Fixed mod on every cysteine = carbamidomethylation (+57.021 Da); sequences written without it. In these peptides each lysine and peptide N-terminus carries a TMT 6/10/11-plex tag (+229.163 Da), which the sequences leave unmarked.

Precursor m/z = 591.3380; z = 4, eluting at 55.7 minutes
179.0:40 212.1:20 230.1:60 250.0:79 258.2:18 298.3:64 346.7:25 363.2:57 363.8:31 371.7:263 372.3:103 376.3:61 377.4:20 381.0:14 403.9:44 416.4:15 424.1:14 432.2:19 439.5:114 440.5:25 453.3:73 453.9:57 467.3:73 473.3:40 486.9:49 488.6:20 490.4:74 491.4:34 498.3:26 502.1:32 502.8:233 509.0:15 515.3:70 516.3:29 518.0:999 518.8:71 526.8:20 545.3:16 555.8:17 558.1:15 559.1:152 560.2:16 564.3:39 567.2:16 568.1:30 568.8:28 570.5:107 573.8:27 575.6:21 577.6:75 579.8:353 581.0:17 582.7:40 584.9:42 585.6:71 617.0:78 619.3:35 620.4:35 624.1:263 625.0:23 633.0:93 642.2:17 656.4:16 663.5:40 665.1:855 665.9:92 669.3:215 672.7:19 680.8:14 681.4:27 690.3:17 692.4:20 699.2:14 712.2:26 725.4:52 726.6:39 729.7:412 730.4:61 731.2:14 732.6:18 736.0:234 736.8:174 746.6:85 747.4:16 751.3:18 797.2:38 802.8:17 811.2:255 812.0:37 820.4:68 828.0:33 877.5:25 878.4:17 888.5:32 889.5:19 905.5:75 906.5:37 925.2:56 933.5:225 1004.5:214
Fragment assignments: 376.3 -> y1 +K; 371.7 -> y4 2+ +PIR; 518.0 -> y6 2+ +YE; 624.1 -> y8 2+ +PD; 729.7 -> y10 2+ +PN; 905.5 -> b6; 559.1 -> b8 2+ +PN; 665.1 -> b10 2+ +PD; 746.6 -> b11 2+ +Y; 811.2 -> b12 2+ +E; 888.5 -> b6-NH3; 377.4 -> y1 M+1; 889.5 -> b6-NH3 M+1; 906.5 -> b6 M+1
Possible peptides: {"ERPPPVPNPDYEPIRK": 0.99}
Modified residues: only the fixed ones
Theoretical neutral mass: 2361.3211 Da
Precursor mass error: +0.8 ppm
Matched intensity: 43%
Protein: T-cell surface glycoprotein CD3 epsilon chain (CD3E, P07766)
Protein positions: 178-193
Species: Homo sapiens

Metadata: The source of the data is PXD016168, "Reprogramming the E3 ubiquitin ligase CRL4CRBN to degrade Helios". Sampled organism(s): Homo sapiens. Sample details: run type: fraction series; strain: Jurkat; material: cells; health: T-cell acute lymphoblastic leukemia cell line; time: 4 hours; tmt channels: vehicle (DMSO) x3, ALV1 1 µM, ALV2 1 µM; fraction: 6. Proteolysis was carried out with trypsin. Peptides were fragmented with CID and the spectra were recorded on Orbitrap Fusion Lumos. Fragment tolerance: 0.5 m/z.